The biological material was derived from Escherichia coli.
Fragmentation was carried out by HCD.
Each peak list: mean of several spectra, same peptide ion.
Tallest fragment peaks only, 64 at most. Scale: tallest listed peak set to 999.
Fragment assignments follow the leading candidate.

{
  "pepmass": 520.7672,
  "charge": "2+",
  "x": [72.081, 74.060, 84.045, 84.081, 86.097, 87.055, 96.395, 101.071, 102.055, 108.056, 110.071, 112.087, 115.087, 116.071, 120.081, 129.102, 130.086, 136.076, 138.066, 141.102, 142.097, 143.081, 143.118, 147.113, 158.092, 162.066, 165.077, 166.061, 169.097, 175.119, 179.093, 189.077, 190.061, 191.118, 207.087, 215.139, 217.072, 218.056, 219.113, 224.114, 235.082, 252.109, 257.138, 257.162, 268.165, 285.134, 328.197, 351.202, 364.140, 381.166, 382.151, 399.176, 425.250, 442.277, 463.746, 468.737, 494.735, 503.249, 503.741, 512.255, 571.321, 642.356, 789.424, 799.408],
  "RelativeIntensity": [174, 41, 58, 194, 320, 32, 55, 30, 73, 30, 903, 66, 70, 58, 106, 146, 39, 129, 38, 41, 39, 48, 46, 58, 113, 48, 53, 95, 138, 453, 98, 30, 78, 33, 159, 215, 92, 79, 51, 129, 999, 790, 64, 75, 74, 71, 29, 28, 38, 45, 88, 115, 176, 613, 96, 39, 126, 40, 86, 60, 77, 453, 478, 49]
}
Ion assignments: 175.12 y1 +R | 442.28 y4 +PAV | 571.32 y5 +E | 642.36 y6 +A | 789.42 y7 +F | 463.75 y8²⁺ +H | 252.11 b2 +NH | 399.18 b3 +F | 158.09 y1-NH3 | 257.16 y2-NH3 | 328.20 y3-NH3 | 425.25 y4-NH3 | 235.08 b2-NH3 | 381.17 b3-H2O | 382.15 b3-NH3 | 87.06 a1 | 224.11 a2 | 512.26 precursor-NH3²⁺ | 141.10 int. PA-CO | 169.10 int. PA | 191.12 int. FA-CO | 219.11 int. FA | 257.14 int. HF-CO | 268.17 int. PAV | 285.13 int. HF | 72.08 immonium V | 84.05 immonium E-H2O | 102.06 immonium E | 110.07 immonium H | 112.09 immonium R-NH3 | 120.08 immonium F
Potential peptides:
1) NHFAEPAVR [99%]
Modifications: none | Monoisotopic mass: 1039.5199 Da | Share of listed intensity explained: 71% | Order not shown by the fragments: P6-V8